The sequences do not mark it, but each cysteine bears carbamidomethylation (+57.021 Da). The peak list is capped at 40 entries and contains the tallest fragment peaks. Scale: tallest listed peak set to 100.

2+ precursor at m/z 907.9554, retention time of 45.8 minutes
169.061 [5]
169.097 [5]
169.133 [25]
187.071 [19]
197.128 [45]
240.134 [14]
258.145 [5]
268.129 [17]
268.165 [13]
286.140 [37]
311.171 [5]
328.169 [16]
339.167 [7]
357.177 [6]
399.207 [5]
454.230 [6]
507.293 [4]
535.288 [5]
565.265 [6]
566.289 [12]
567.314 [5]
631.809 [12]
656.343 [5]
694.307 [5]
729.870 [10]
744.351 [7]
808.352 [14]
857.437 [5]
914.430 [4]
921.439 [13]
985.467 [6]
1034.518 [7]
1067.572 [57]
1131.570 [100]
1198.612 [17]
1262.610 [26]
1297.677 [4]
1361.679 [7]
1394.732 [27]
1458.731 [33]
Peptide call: EGVAPVMPLLNEM[Oxidation]EAAK (very high)
Elemental formula: C78H131N19O26S2 | Explained intensity: 94% | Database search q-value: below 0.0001 | Neutral mass: 1813.896 Da
Interpreted peaks: 169.06 b2-H2O, 169.10 internal AP, 169.13 internal PV-CO, 187.07 b2, 197.13 internal PV, 258.15 a3, 268.13 b3-H2O, 268.17 internal VAP, 286.14 b3, 328.17 internal PVM, 339.17 b4-H2O, 357.18 b4, 399.21 internal APVM, 454.23 b5, 535.29 b6-H2O, 565.27 y5, 566.29 y10^2, 567.31 internal PLLNE, 631.81 y11^2, 694.31 y6, 729.87 y13^2, 744.35 y7-CH4SO, 808.35 y7, 857.44 y8-CH4SO, 921.44 y8, 1034.52 y9, 1067.57 y10-CH4SO, 1131.57 y10, 1198.61 y11-CH4SO, 1262.61 y11, 1297.68 y12-CH4SO, 1361.68 y12, 1394.73 y13-CH4SO, 1458.73 y13

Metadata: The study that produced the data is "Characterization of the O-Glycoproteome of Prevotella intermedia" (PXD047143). Taxonomy: Prevotella intermedia ATCC 25611 = DSM 20706. Experimental condition: strain: ATCC 25611. Protease: trypsin. The measurements were made on Orbitrap Fusion Lumos.